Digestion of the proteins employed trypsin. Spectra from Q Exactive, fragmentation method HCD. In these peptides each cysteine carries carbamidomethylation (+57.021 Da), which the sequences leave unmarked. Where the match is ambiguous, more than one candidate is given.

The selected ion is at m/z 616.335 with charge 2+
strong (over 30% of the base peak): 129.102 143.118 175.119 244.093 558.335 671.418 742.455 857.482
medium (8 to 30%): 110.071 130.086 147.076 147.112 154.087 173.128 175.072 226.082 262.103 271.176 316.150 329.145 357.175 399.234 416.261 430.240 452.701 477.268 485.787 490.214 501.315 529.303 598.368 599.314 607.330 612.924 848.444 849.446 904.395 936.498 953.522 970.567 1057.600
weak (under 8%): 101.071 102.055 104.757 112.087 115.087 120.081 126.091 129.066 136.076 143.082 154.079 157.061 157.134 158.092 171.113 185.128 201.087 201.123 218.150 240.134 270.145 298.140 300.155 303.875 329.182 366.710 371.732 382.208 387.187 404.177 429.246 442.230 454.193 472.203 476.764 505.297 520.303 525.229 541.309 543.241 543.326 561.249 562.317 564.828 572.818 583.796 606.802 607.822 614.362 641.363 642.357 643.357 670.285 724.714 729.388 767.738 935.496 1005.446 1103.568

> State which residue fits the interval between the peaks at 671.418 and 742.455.
The match is alanine (A): gap 71.037, residue mass 71.037.

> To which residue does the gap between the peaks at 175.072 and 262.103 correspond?
The distance between the peaks is 87.031, which fits the residue mass of serine (S), 87.032.

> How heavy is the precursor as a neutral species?
(m/z − 1.00728) × 2 = 1230.655 Da.

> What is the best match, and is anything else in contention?
  SSSLDALGPTRK (prob. 99%)

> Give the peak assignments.
147.112: y(1) | 501.315: y(4) | 558.335: y(5) | 671.418: y(6) | 742.455: y(7) | 371.732: y(7)^2 | 857.482: y(8) | 429.246: y(8)^2 | 970.567: y(9) | 485.787: y(9)^2 | 1057.600: y(10) | 529.303: y(10)^2 | 572.818: y(11)^2 | 175.072: b(2) | 262.103: b(3) | 490.214: b(5) | 561.249: b(6) | 129.102: y(1)-H2O | 130.086: y(1)-NH3 | 541.309: y(5)-NH3 | 520.303: y(10)-H2O^2 | 157.061: b(2)-H2O | 244.093: b(3)-H2O | 357.175: b(4)-H2O | 472.203: b(5)-H2O | 543.241: b(6)-H2O | 147.076: a(2) | 607.330: precursor-H2O^2 | 607.822: precursor-NH3^2 | 143.118: internal LG-CO | 157.134: internal AL-CO | 171.113: internal LG | 173.128: internal SL-CO | 185.128: internal AL | 201.123: internal SL | 298.140: internal SLD-H2O | 300.155: internal LDA | 316.150: internal SLD | 387.187: internal SLDA | 112.087: Imm-R-NH3

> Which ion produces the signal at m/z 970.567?
m/z 970.567 is assigned as y(9), that is, the last 9 residues (LDALGPTRK), charge 1+.

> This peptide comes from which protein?
Uncharacterized protein C1orf198 (C1orf198, Q9H425), residues 173 to 184.

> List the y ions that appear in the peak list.
y1, y4, y5, y6, y7, y8, y9, y10 and y11.